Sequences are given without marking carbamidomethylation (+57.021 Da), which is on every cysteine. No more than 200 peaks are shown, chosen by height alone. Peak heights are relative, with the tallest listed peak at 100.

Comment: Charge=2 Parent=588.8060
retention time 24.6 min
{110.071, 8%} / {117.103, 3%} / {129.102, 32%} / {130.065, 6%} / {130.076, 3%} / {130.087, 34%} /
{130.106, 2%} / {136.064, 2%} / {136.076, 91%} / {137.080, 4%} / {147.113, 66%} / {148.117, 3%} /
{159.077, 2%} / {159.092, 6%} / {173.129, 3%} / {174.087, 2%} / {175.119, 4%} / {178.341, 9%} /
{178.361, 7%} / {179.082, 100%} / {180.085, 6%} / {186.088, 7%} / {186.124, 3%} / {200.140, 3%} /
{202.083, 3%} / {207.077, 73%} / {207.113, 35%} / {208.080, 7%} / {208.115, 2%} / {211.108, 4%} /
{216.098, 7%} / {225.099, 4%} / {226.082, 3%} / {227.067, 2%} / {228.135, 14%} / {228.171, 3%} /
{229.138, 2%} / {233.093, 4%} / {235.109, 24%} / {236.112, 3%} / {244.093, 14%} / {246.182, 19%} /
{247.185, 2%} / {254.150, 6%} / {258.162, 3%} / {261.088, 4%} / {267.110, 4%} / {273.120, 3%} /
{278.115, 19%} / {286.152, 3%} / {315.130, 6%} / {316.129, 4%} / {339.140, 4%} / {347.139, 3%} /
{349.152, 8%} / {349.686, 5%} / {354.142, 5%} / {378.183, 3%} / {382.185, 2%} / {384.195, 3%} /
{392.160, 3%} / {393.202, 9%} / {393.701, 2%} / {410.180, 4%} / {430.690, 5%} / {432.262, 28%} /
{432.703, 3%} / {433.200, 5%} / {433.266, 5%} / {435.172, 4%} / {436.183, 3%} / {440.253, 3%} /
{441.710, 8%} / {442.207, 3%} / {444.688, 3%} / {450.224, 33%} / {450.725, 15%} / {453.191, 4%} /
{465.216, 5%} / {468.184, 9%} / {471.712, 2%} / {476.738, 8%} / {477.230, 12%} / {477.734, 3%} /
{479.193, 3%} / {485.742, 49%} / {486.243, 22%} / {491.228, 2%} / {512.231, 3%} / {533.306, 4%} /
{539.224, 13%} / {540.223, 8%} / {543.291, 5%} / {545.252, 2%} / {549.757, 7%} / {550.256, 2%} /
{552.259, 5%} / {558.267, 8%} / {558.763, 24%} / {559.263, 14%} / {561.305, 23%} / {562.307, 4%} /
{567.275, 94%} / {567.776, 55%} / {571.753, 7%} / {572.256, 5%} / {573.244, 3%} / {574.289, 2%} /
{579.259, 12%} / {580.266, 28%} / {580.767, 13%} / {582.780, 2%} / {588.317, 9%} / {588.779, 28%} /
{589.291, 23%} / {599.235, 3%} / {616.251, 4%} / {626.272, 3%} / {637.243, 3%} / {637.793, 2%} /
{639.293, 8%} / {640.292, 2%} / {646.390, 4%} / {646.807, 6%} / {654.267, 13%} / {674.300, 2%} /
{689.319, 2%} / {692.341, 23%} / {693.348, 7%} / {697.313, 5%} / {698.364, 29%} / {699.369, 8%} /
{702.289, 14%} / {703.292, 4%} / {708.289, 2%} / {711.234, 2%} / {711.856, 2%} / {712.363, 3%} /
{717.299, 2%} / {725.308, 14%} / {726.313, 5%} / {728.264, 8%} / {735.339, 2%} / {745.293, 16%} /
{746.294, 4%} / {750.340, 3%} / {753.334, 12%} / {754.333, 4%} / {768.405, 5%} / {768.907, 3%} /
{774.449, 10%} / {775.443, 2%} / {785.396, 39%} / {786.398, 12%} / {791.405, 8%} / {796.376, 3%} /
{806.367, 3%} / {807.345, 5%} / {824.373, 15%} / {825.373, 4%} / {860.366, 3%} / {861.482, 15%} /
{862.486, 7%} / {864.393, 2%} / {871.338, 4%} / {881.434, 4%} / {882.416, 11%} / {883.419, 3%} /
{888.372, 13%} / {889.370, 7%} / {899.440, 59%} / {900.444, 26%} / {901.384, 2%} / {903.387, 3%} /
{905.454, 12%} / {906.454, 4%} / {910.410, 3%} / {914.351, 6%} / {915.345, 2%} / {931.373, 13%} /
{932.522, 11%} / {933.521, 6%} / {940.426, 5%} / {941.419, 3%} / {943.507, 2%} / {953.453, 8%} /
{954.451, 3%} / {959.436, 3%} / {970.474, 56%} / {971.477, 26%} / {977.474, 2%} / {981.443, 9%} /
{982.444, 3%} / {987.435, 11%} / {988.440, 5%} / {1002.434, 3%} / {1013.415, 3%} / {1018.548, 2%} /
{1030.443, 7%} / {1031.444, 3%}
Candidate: GTLNVLNSCAK
Certainty: 90%
Formula: C48H85N15O17S | Monoisotopic mass: 1175.5969 Da | Precursor error: +0.5 ppm | Matched intensity: 11% | Cleavages seen: 8 of 10 | Precursor neutral mass: 1175.597 Da | Order taken from the database: G1-T2, C9-A10
Peaks accounted for: 147.113 = y1; 378.183 = y3; 465.216 = y4; 579.259 = y5; 692.341 = y6; 791.405 = y7; 905.454 = y8; 1018.548 = y9; 159.077 = b2; 129.102 = y1-H2O; 130.087 = y1-NH3; 200.140 = y2-H2O; 254.150 = b3-H2O; 148.117 = y1+i; 693.348 = y6+i; 906.454 = y8+i
Probable second peptide in the scan: NEASGALSGLTR, charge 2, m/z 588.31; its peaks: 175.119 = y1; 244.093 = b2; 315.130 = b3; 533.306 = y5; 646.390 = y6; 774.449 = y8; 861.482 = y9; 900.444 = b10; 932.522 = y10

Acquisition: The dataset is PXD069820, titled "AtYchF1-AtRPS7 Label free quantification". Sample organism: Arabidopsis thaliana. Experimental condition: material: whole seedlings; time: 11 days old. Protease for the digest: trypsin. Run on Orbitrap Fusion Lumos, fragmented with HCD.